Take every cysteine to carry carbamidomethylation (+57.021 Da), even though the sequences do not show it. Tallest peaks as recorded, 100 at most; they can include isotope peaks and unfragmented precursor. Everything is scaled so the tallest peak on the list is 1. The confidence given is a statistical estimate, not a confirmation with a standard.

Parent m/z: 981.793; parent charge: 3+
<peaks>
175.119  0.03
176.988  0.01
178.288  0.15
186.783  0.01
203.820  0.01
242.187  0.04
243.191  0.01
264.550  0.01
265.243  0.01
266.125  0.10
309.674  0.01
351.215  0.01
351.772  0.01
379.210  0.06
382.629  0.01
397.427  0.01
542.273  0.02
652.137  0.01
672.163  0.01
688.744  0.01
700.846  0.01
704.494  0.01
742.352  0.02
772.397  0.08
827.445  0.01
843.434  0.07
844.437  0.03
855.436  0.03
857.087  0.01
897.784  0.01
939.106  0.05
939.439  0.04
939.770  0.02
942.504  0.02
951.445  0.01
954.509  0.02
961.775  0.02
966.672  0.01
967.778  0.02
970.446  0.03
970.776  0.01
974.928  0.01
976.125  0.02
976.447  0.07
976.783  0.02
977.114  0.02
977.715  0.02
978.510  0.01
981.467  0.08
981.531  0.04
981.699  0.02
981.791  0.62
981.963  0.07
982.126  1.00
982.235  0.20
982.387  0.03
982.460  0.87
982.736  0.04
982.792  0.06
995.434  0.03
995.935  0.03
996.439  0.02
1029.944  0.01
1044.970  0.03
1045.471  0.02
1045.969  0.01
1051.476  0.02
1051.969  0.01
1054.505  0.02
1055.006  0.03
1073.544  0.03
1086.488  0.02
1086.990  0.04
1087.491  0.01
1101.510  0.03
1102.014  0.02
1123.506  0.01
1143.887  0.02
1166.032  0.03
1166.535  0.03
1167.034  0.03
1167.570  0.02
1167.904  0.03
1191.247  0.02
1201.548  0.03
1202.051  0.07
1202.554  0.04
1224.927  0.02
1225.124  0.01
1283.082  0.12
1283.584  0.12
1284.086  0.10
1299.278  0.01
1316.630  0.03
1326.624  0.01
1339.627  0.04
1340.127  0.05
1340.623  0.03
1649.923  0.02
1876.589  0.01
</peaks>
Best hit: GAHIYAEIVGYGATSDGADMVAPSGEGAVR with a sodium ion in place of a proton (+21.982 Da); the site is not settled (confidence 40%)
Marked peaks: y1 175.12, y8 772.40, y9 843.43, y10 942.50, y11 1073.54, y14 1316.63, y21^2+ 995.43, y22^2+ 1044.97, y23^2+ 1101.51, y24^2+ 1166.03, y25^2+ 1201.55, y26^2+ 1283.08, y27^2+ 1339.63, y28^3+ 939.11, b3 266.13, b4 379.21, b5 542.27, b7 742.35, b8 855.44, b9 954.51, b22^2+ 1086.49, a4 351.22, a8 827.45, precursor-NH3^3+ 976.13, precursor^3+ 981.79, y9 iso1 844.44, y28^3+ iso1 939.44, y28^3+ iso2 939.77, precursor^3+ iso1 982.13, precursor^3+ iso2 982.46, precursor^3+ iso3 982.79, y21^2+ iso1 995.94, y21^2+ iso2 996.44, y22^2+ iso1 1045.47, y22^2+ iso2 1045.97, b22^2+ iso1 1086.99, b22^2+ iso2 1087.49, y23^2+ iso1 1102.01, y24^2+ iso1 1166.54, y24^2+ iso2 1167.03, y25^2+ iso1 1202.05, y25^2+ iso2 1202.55, y26^2+ iso1 1283.58, y26^2+ iso2 1284.09, y27^2+ iso1 1340.13, y27^2+ iso2 1340.62

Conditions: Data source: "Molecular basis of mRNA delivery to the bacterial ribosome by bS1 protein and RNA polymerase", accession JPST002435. Material from Escherichia coli was analysed. Cleaved with trypsin. The instrument was Orbitrap Fusion Lumos, and the fragmentation method was HCD.